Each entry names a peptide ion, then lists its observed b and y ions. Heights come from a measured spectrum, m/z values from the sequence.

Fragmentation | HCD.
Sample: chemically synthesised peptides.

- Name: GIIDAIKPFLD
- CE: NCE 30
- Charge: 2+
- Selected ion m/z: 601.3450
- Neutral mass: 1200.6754
134.045|19.0 = y1
171.113|41.0 = b2
247.129|19.0 = y2
284.197|17.0 = b3
399.224|7.0 = b4
470.261|29.0 = b5
491.250|81.0 = y4
583.345|11.0 = b6
619.345|61.0 = y5
732.429|38.0 = y6
803.466|47.0 = y7
918.493|100.0 = y8
955.561|16.0 = b9
1031.577|28.0 = y9
1068.645|4.0 = b10
END

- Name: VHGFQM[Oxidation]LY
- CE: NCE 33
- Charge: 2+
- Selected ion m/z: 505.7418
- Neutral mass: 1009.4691
182.081|100.0 = y1
237.135|30.0 = b2
285.145|36.0 = b5²⁺
294.156|11.0 = b3
295.165|21.0 = y2
358.663|34.0 = b6²⁺
441.224|12.0 = b4
569.283|90.0 = b5
716.318|86.0 = b6
717.328|27.0 = y5
829.403|21.0 = b7
END

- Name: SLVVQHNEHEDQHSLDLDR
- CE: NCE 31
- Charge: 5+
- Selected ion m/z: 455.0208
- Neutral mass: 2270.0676
175.119|80.0 = y1
201.123|65.6 = b2
290.146|10.0 = y2
300.192|4.4 = b3
359.690|3.3 = y6²⁺
403.230|72.2 = y3
428.220|27.8 = y7²⁺
492.249|7.8 = y8²⁺
518.257|93.3 = y4
518.575|3.3 = b13³⁺
536.573|5.6 = y13³⁺
549.762|12.2 = y9²⁺
582.259|58.9 = y14³⁺
624.945|11.1 = y15³⁺
631.341|66.7 = y5
657.968|27.8 = y16³⁺
682.813|20.0 = y11²⁺
690.991|5.6 = y17³⁺
718.373|100.0 = y6
747.334|13.3 = y12²⁺
804.356|30.0 = y13²⁺
855.432|21.1 = y7
872.885|25.6 = y14²⁺
983.490|4.4 = y8
1098.517|7.8 = y9
END

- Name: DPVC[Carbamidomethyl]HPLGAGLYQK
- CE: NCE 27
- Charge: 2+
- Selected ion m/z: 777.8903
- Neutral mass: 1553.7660
147.113|4.0 = y1
213.087|3.0 = b2
275.171|5.0 = y2
312.155|6.0 = b3
438.235|5.0 = y3
472.186|7.0 = b4
542.301|4.0 = y10²⁺
559.277|2.0 = b11²⁺
608.340|4.0 = y5
609.245|16.0 = b5
622.316|16.0 = y11²⁺
640.808|1.0 = b12²⁺
671.850|7.0 = y12²⁺
679.377|2.0 = y6
704.838|2.0 = b13²⁺
720.377|100.0 = y13²⁺
736.399|7.0 = y7
819.382|3.0 = b7
849.483|3.0 = y8
876.403|1.0 = b8
946.536|38.0 = y9
1004.462|2.0 = b10
1083.595|9.0 = y10
1117.546|6.0 = b11
1243.625|6.0 = y11
1280.609|6.0 = b12
1408.668|2.0 = b13
END

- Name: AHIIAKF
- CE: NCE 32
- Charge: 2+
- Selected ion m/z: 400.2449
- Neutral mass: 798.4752
166.086|46.0 = y1
209.103|100.0 = b2
294.181|18.0 = y2
322.187|56.0 = b3
364.726|10.0 = y6²⁺
365.218|15.0 = y3
435.271|21.0 = b4
478.302|11.0 = y4
506.309|6.0 = b5
591.386|8.0 = y5
END

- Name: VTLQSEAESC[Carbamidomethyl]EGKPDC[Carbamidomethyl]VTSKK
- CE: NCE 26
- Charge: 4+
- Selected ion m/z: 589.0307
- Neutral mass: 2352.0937
147.113|8.7 = y1
201.123|47.8 = b2
361.697|4.3 = y6²⁺
416.880|2.2 = y11³⁺
442.266|13.0 = b4
463.287|15.2 = y4
467.737|13.0 = y8²⁺
470.223|17.4 = y12³⁺
499.234|30.4 = y13³⁺
529.298|4.3 = b5
531.784|2.2 = y9²⁺
542.248|4.3 = y14³⁺
560.295|34.8 = y10²⁺
565.927|8.7 = y15³⁺
608.942|2.2 = y16³⁺
624.816|43.5 = y11²⁺
637.952|34.8 = y17³⁺
658.341|13.0 = b6
680.638|28.3 = y18³⁺
704.832|54.3 = y12²⁺
718.333|37.0 = y19³⁺
722.387|6.5 = y6
729.378|13.0 = b7
748.348|100.0 = y13²⁺
752.016|13.0 = y20³⁺
812.869|32.6 = y14²⁺
848.387|50.0 = y15²⁺
858.420|10.9 = b8
912.909|13.0 = y16²⁺
934.466|15.2 = y8
945.452|2.2 = b9
956.425|60.9 = y17²⁺
1020.454|13.0 = y18²⁺
END

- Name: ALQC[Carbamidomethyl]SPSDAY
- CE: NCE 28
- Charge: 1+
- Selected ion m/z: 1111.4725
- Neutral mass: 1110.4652
182.081|1.0 = y1
185.128|3.0 = b2
313.187|16.0 = b3
368.145|1.0 = y3
455.177|2.0 = y4
473.218|7.0 = b4
552.230|100.0 = y5
560.250|15.0 = b5
639.262|26.0 = y6
744.334|3.0 = b7
799.293|9.0 = y7
859.361|7.0 = b8
927.351|6.0 = y8
930.399|11.0 = b9
END

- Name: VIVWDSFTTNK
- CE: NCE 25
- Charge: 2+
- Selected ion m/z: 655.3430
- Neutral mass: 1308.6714
147.113|1.0 = y1
213.160|100.0 = b2
261.156|3.0 = y2
312.228|24.0 = b3
362.203|5.0 = y3
463.251|6.0 = y4
498.307|4.0 = b4
499.733|4.0 = y8²⁺
549.267|20.0 = y9²⁺
605.809|1.0 = y10²⁺
610.320|4.0 = y5
613.334|2.0 = b5
697.352|14.0 = y6
812.378|41.0 = y7
998.458|66.0 = y8
1097.526|75.0 = y9
1210.610|3.0 = y10
END

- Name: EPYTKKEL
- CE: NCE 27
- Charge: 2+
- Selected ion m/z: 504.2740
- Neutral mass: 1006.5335
132.102|21.0 = y1
227.103|5.0 = b2
261.145|5.0 = y2
309.695|3.0 = y5²⁺
374.205|5.0 = b6²⁺
389.239|36.0 = y3
391.226|35.0 = y6²⁺
438.727|100.0 = b7²⁺
439.753|75.0 = y7²⁺
517.334|34.0 = y4
618.382|44.0 = y5
747.404|5.0 = b6
781.445|45.0 = y6
876.446|50.0 = b7
END